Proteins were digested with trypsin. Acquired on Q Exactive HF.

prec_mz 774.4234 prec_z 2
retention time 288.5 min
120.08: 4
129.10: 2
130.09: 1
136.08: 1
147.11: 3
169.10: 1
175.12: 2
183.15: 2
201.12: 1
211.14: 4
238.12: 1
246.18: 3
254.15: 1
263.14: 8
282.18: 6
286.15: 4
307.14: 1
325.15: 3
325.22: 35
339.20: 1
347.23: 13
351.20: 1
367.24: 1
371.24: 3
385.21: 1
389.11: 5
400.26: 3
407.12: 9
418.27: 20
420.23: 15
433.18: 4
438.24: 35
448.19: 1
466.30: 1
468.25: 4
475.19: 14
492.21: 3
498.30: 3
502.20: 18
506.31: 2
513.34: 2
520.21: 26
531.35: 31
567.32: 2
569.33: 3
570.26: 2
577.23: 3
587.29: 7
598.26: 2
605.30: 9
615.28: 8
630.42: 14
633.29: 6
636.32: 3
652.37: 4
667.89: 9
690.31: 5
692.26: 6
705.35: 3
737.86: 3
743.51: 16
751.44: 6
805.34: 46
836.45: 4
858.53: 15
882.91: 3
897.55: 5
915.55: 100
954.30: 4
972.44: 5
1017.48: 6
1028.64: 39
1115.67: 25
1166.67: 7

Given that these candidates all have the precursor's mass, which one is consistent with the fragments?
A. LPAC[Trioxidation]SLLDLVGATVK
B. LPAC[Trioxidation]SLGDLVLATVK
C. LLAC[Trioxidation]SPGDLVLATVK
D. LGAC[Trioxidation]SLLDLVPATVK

The answer is B, LPAC[Trioxidation]SLGDLVLATVK. b and y ions with a match: 12 for A, 18 for B, 13 for C and 4 for D.

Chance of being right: 90%
Marked peaks:
* 129.10 = y1-H2O+
* 130.09 = y1-NH3+
* 147.11 = y1+
* 169.10 = internal-PA
* 183.15 = a2+
* 201.12 = internal-SL
* 211.14 = b2+
* 246.18 = y2+
* 282.18 = b3+
* 347.23 = y3+
* 400.26 = y4-H2O+
* 407.12 = internal-PAC[Trioxidation]S
* 418.27 = y4+
* 433.18 = b4+
* 492.21 = a5+
* 502.20 = b5-H2O+
* 506.31 = y10-NH3++
* 513.34 = y5-H2O+
* 520.21 = b5+
* 531.35 = y5+
* 577.23 = internal-PAC[Trioxidation]SLG
* 605.30 = a6+
* 615.28 = b6-H2O+
* 630.42 = y6+
* 633.29 = b6+
* 743.51 = y7+
* 805.34 = b8+
* 858.53 = y8+
* 915.55 = y9+
* 1017.48 = b10+
* 1028.64 = y10+
* 1115.67 = y11+